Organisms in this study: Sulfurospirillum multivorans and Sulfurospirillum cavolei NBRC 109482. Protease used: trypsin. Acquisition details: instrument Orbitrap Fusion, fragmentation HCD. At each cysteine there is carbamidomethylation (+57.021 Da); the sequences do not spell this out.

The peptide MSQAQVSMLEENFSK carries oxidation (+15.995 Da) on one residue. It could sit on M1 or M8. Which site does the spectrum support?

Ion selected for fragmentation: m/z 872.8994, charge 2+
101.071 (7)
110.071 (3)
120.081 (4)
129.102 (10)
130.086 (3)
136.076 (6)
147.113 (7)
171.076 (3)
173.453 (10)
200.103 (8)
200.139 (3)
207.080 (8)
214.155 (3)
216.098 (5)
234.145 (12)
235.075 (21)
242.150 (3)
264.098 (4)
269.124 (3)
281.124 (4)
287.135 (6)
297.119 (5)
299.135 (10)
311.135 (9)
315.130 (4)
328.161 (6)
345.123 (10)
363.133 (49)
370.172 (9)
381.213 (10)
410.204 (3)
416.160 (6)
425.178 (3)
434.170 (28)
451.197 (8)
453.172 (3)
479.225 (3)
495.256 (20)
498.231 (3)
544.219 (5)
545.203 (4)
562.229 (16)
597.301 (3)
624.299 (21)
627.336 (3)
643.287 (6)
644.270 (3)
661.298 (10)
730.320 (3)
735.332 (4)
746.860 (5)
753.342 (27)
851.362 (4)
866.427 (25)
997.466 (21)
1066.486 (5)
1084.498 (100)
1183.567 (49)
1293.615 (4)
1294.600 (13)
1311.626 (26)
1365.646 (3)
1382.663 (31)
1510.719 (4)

Ion(s) b_3 at 363.133, y_9 at 1084.498 and y_10 at 1183.567: match for M1, no match for M8. The peptide is M(+15.99)SQAQVSMLEENFSK, with the modification on M1.

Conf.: 99%
Assignments: 147.113 y_1 | 234.145 y_2 | 381.213 y_3 | 495.256 y_4 | 624.299 y_5 | 753.342 y_6 | 866.427 y_7 | 997.466 y_8 | 1084.498 y_9 | 1183.567 y_10 | 1311.626 y_11 | 1382.663 y_12 | 1510.719 y_13 | 235.075 b_2 | 363.133 b_3 | 434.170 b_4 | 562.229 b_5 | 661.298 b_6 | 129.102 y_1-18 | 130.086 y_1-17 | 735.332 y_6-18 | 1066.486 y_9-18 | 1293.615 y_11-18 | 1294.600 y_11-17 | 1365.646 y_12-17 | 746.860 y_13-18^2 | 171.076 b_2-64 | 299.135 b_3-64 | 345.123 b_3-18 | 370.172 b_4-64 | 416.160 b_4-18 | 498.231 b_5-64 | 544.219 b_5-18 | 545.203 b_5-17 | 597.301 b_6-64 | 643.287 b_6-18 | 644.270 b_6-17 | 730.320 b_7-18 | 207.080 a_2 | 200.103 int(QA) | 216.098 int(SQ) | 269.124 int(SQA-18) | 287.135 int(SQA) | 328.161 int(QAQ) | 101.071 Q immonium | 120.081 F immonium